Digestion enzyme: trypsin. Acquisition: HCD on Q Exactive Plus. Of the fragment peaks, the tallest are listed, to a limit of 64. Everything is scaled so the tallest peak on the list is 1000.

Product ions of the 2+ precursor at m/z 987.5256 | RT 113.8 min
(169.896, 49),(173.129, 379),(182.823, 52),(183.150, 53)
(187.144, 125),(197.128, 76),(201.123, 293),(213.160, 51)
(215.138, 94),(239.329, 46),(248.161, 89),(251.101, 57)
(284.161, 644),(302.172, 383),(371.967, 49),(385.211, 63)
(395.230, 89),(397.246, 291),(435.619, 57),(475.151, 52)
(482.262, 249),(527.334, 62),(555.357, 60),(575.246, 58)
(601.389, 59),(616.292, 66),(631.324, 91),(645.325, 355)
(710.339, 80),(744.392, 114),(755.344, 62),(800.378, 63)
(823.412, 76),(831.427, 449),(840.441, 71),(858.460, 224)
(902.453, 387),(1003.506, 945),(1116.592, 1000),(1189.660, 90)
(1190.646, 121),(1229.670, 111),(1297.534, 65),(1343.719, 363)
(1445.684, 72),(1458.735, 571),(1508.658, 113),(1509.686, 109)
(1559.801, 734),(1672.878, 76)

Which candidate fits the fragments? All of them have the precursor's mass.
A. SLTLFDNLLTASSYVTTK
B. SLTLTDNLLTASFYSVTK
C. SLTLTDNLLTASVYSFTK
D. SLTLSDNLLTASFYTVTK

SLTLTDNLLTASVYSFTK, choice C.

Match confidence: firm, 99%
Assignments: 173.13 = a2; 187.14 = internal LT-CO; 197.13 = internal LT-H2O; 201.12 = b2; 215.14 = internal LT; 248.16 = y2; 251.10 = internal YS; 284.16 = b3-H2O; 302.17 = b3; 395.23 = y3; 397.25 = b4-H2O; 482.26 = y4; 631.32 = b6; 645.33 = y5; 744.39 = y6; 831.43 = y7; 840.44 = b8-H2O; 858.46 = b8; 902.45 = y8; 1003.51 = y9; 1116.59 = y10; 1229.67 = y11; 1343.72 = y12; 1458.74 = y13; 1559.80 = y14; 1672.88 = y15